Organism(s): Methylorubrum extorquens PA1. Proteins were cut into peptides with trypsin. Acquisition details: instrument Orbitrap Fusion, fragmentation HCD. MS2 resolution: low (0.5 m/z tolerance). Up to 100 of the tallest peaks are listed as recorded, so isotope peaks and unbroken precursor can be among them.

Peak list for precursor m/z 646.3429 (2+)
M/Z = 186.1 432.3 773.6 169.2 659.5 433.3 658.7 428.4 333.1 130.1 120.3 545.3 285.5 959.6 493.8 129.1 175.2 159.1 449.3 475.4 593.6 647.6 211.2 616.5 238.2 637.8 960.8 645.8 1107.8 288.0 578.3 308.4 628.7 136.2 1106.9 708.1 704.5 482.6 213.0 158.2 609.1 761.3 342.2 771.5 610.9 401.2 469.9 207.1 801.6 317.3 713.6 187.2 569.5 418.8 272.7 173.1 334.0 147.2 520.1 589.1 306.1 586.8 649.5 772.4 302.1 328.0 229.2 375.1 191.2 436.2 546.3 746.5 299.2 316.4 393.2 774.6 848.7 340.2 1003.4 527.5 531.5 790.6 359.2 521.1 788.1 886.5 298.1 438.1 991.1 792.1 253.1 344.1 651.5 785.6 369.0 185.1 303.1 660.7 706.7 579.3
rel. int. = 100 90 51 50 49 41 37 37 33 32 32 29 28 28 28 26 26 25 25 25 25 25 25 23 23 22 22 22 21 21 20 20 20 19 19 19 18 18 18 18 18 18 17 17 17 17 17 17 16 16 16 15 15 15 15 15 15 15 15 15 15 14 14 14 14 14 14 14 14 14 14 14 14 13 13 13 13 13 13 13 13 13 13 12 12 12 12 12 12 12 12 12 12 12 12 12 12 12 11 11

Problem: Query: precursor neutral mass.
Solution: Computed: 1290.671 Da. Method: (m/z − 1.00728) × 2.

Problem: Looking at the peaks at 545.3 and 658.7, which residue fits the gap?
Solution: Gap 113.4: leucine or isoleucine (L/I), residue mass 113.1.

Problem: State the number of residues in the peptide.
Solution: 11 residues long.

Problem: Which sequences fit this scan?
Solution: GQFWDLIGSIR
How sure: 99%

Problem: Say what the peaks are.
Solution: immonium F 120.3, a2 or y1-NH3 158.2, immonium W 159.1, b2-NH3 169.2, y1 175.2, b2 186.1, b3 333.1, y3 375.1, y4 432.3, y5 545.3, y5 isotope 546.3, y6 658.7, y7 773.6, y7 isotope 774.6, y8 959.6